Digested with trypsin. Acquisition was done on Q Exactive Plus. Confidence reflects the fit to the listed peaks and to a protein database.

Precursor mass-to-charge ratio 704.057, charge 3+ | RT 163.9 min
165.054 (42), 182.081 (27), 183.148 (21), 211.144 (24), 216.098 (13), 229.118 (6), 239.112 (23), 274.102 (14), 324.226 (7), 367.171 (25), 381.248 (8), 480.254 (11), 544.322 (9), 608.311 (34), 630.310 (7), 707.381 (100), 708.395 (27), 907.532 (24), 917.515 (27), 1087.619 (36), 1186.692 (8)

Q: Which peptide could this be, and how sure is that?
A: THQLQVPLLGVLDLSTNVY 99%

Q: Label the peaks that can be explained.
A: y1 182.081, internal PL-CO 183.148, internal PL 211.144, internal TN 216.098, internal LD 229.118, b2 239.112, internal PLL 324.226, b3 367.171, internal PLLG 381.248, b4 480.254, b5 608.311, b6 707.381, b8 917.515, b10 1087.619, b11 1186.692

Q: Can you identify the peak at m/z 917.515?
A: That peak, m/z 917.515, is b8: the first 8 residues (THQLQVPL), charge 1+.

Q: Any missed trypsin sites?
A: Count: 0.